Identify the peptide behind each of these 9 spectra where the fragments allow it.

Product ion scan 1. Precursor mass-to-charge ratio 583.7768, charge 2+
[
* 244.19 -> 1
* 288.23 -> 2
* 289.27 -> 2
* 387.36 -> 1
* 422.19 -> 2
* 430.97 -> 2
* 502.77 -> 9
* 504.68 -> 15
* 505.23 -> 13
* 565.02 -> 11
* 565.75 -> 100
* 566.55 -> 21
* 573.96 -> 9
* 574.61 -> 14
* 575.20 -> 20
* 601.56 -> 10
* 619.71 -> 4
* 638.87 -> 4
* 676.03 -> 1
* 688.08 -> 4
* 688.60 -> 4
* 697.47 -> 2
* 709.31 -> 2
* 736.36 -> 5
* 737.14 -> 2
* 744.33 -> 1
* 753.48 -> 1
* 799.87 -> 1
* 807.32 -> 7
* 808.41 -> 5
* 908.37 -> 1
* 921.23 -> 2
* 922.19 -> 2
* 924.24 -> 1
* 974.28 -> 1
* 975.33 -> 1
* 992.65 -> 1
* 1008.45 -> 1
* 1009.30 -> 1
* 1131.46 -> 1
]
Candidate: SASNAM[Oxidation]DSVLR (confidence 99%)
Modifications: oxidation on M6; Elemental formula: C45H79N15O19S; Theoretical neutral mass: 1165.5397 Da; Bonds covered: 4 of 10; Protein match: General transcription and DNA repair factor IIH subunit TFB2 (TFB2, Q02939); Species: Saccharomyces cerevisiae
What each peak is: [(288.23, "y2"), (504.68, "y9 2+"), (574.61, "p-H2O 2+"), (736.36, "y6"), (807.32, "y7")]

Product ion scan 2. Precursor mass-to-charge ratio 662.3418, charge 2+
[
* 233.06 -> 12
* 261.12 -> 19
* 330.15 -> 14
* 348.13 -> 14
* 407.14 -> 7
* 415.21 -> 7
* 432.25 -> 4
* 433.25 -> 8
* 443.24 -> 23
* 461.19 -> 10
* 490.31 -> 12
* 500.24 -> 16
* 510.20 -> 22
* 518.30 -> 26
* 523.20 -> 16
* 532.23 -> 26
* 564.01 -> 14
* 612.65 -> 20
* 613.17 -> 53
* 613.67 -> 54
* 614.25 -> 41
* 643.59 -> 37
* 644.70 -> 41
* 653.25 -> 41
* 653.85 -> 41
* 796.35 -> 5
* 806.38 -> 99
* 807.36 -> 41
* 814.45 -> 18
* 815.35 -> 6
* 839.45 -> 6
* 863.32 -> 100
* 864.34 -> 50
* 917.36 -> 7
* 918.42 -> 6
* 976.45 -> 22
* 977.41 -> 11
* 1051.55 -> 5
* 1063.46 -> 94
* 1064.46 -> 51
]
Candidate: IFSLGPAQCPYK (confidence 90%)
Protein match: RNA polymerase II transcription factor B subunit 3 (TFB3, Q03290); Species: Saccharomyces cerevisiae
What each peak is: [(233.06, "a2"), (261.12, "b2"), (330.15, "b3-H2O"), (348.13, "b3"), (407.14, "y3"), (432.25, "y8 2+"), (433.25, "a4"), (443.24, "b4-H2O"), (461.19, "b4"), (490.31, "a5"), (500.24, "b5-H2O"), (510.20, "y4"), (518.30, "b5"), (523.20, "y10-H2O 2+"), (532.23, "y10 2+"), (653.25, "p-H2O 2+"), (796.35, "b8-H2O"), (806.38, "y7"), (807.36, "y7 iso1"), (814.45, "b8"), (815.35, "b8 iso1"), (863.32, "y8"), (864.34, "y8 iso1"), (917.36, "b9"), (976.45, "y9"), (977.41, "y9 iso1"), (1063.46, "y10"), (1064.46, "y10 iso1")]

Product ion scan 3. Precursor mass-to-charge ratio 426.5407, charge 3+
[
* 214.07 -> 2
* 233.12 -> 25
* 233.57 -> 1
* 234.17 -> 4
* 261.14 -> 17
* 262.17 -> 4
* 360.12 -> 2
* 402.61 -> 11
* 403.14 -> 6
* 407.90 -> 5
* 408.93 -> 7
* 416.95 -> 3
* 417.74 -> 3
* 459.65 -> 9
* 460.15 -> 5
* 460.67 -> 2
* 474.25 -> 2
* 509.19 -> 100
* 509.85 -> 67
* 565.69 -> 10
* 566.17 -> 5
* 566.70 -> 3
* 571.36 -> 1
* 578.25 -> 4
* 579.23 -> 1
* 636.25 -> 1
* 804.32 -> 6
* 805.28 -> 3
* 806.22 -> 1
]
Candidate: FLVNPECYHR (confidence 90%)
Protein match: RNA polymerase II transcription factor B subunit 3 (TFB3, Q03290); Species: Saccharomyces cerevisiae
What each peak is: [(233.12, "a2"), (261.14, "b2"), (403.14, "y6 2+"), (459.65, "y7 2+"), (474.25, "b4"), (509.19, "y8 2+"), (565.69, "y9 2+"), (571.36, "b5"), (578.25, "y4"), (579.23, "y4 iso1"), (804.32, "y6"), (805.28, "y6 iso1")]

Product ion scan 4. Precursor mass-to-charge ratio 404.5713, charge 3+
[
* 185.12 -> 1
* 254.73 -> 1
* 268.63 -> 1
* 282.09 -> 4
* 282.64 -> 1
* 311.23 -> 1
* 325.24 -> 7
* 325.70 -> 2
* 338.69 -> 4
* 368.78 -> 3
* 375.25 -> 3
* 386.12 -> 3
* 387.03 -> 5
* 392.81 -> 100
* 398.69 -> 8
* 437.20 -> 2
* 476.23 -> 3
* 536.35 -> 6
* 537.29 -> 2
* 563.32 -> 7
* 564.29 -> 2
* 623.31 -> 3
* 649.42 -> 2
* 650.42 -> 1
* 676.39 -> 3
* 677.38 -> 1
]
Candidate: VHTVVLSTIDK (confidence 99%)
Modifications: none; Elemental formula: C54H94N14O17; Theoretical neutral mass: 1210.6921 Da; Bonds covered: 4 of 10; Protein match: General transcription and DNA repair factor IIH subunit TFB1 (TFB1, P32776); Species: Saccharomyces cerevisiae
What each peak is: [(282.09, "y5 2+"), (325.24, "b6 2+"), (338.69, "y6 2+"), (368.78, "b7 2+"), (375.25, "y3"), (476.23, "y4"), (536.35, "b5"), (537.29, "b5 iso1"), (563.32, "y5"), (564.29, "y5 iso1"), (649.42, "b6"), (650.42, "b6 iso1"), (676.39, "y6"), (677.38, "y6 iso1")]

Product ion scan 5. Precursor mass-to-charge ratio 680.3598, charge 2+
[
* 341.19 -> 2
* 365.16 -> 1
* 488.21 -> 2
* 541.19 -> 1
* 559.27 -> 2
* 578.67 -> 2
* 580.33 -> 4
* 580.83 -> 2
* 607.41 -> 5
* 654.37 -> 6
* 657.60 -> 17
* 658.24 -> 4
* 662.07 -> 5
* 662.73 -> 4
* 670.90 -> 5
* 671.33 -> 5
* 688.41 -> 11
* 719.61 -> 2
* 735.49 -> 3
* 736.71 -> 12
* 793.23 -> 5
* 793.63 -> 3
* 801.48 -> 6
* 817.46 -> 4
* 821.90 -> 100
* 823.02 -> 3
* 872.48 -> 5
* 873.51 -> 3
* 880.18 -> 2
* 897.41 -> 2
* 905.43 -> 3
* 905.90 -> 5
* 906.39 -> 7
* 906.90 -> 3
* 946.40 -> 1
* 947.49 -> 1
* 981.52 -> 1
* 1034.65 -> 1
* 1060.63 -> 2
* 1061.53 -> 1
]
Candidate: AEVGMALPCLTVR (confidence 90%)
Protein match: Protein SSD1 (SSD1, P24276); Species: Saccharomyces cerevisiae
What each peak is: [(559.27, "b6"), (580.33, "y11 2+"), (654.37, "b7-H2O"), (688.41, "y6"), (801.48, "y7")]

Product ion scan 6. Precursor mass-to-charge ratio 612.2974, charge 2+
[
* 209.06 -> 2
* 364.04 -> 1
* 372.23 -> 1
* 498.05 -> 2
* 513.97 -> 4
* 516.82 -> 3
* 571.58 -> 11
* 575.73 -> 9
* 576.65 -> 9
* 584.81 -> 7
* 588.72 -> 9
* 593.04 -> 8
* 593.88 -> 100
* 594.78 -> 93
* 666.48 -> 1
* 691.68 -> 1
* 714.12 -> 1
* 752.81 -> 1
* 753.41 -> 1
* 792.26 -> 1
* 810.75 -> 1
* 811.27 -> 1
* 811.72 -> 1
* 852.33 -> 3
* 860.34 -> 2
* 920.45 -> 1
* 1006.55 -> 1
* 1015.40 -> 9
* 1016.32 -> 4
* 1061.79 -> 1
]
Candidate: AHYCGTPYLAK (confidence 90%)
Protein match: Vacuolar protein sorting-associated protein 1 (VPS1, P21576); Species: Saccharomyces cerevisiae
What each peak is: [(513.97, "b5-H2O"), (852.33, "y8"), (1015.40, "y9"), (1016.32, "y9 iso1")]

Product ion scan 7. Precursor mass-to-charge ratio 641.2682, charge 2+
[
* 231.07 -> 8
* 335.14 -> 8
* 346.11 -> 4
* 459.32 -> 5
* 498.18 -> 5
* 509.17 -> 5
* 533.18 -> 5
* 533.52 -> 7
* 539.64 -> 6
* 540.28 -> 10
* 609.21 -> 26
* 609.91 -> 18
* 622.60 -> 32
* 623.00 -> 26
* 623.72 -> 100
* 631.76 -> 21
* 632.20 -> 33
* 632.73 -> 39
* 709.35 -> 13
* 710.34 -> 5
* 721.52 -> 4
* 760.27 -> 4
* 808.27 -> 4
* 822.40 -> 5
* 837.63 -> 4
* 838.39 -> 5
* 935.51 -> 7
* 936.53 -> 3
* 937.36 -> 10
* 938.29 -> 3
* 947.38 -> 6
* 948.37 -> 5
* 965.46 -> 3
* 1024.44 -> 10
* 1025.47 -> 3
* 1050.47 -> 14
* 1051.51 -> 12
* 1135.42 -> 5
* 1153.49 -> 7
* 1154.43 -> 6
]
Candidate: DTQEM[Oxidation]YYSTK (confidence 99%)
Modifications: oxidation on M5; Elemental formula: C54H80N12O22S; Theoretical neutral mass: 1280.5231 Da; Bonds covered: 6 of 9; Protein match: General transcription and DNA repair factor IIH helicase/translocase subunit XPB/SSL2 (SSL2, Q00578); Species: Saccharomyces cerevisiae
What each peak is: [(231.07, "y2-NH3"), (335.14, "y3"), (498.18, "y4"), (533.18, "y8 2+"), (632.20, "p-H2O 2+"), (808.27, "y6"), (937.36, "y7"), (938.29, "y7 iso1"), (947.38, "b7"), (1135.42, "b9")]

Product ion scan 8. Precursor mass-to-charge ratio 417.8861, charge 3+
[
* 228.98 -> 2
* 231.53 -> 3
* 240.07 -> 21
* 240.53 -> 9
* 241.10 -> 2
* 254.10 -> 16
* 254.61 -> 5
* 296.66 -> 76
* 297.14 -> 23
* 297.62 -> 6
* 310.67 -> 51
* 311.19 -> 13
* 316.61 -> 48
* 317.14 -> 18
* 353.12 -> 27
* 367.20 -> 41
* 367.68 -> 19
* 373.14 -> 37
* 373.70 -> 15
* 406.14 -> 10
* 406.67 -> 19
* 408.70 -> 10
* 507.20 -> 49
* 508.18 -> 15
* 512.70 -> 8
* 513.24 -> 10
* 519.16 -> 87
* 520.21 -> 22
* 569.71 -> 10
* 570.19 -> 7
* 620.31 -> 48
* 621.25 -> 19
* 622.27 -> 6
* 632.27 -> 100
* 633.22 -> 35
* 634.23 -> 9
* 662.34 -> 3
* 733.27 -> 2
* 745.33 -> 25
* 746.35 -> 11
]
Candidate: SNSMVTLGCLVK (confidence 75%)
What each peak is: [(228.98, "y2-NH3"), (231.53, "y4 2+"), (310.67, "b6 2+"), (316.61, "y6 2+"), (367.20, "y7 2+ or b7 2+"), (519.16, "y5 or b5"), (620.31, "b6"), (621.25, "b6 iso1"), (632.27, "y6"), (633.22, "y6 iso1")]

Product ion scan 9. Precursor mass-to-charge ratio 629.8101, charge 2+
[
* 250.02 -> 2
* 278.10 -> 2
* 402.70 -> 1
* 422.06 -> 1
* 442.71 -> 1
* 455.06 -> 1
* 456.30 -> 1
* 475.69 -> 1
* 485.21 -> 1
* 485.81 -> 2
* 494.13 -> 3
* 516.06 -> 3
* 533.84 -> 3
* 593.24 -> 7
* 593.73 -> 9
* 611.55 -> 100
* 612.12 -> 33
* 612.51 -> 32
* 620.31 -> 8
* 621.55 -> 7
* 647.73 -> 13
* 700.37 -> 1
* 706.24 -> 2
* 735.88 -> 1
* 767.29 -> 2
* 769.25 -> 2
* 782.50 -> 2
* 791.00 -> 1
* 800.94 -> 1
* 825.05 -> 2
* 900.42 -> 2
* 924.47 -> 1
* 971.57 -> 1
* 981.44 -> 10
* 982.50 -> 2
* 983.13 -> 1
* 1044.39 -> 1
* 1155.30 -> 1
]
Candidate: NYGSMLVEFAK (confidence 90%)
Modifications: none; Elemental formula: C57H87N13O17S; Theoretical neutral mass: 1257.6064 Da; Bonds covered: 3 of 10; Protein match: General transcription and DNA repair factor IIH helicase subunit XPD/RAD3 (RAD3, P06839); Species: Saccharomyces cerevisiae
What each peak is: [(494.13, "y4"), (593.24, "y5"), (620.31, "p-H2O 2+"), (981.44, "y9"), (982.50, "y9 iso1")]

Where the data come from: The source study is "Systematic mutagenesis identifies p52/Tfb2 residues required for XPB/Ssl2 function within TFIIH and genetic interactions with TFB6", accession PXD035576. The sample was obtained from Saccharomyces cerevisiae. Peptides were produced with trypsin as the protease. Instrument of acquisition: Orbitrap Eclipse. Expect fragment mass errors of up to 0.5 m/z.